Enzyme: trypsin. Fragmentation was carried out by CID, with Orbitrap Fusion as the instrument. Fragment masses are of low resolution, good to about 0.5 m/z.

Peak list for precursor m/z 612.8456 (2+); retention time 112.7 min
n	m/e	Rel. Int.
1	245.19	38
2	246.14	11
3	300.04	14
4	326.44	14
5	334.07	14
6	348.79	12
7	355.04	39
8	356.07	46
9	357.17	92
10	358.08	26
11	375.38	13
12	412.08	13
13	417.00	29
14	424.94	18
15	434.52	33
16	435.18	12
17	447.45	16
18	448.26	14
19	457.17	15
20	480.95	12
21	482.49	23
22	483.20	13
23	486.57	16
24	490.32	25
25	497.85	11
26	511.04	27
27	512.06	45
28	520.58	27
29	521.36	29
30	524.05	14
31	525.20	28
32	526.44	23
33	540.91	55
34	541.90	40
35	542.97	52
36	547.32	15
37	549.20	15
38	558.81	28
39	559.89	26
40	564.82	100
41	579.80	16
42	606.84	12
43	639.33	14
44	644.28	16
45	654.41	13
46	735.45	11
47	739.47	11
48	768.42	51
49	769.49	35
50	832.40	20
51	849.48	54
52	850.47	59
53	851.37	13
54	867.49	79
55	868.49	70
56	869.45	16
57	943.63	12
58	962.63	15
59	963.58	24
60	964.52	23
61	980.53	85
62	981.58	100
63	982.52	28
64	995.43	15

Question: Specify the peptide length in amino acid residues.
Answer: Residue count: 11.

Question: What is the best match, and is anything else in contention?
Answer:
#1 EPQTPTNVIIL (prob. 0.99)

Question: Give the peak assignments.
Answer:
245.19	y_2
355.04	b_3
654.41	b_6 or y_6-H2O
768.42	b_7
769.49	y_7
867.49	b_8
963.58	b_9-NH3
980.53	b_9

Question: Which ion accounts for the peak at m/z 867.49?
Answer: m/z 867.49 is identified as b_8, representing the first 8 residues (EPQTPTNV), charge 1+.

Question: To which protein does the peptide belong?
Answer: Nuclear pore complex protein Nup88 (NUP88, Q99567), residues 204 to 214.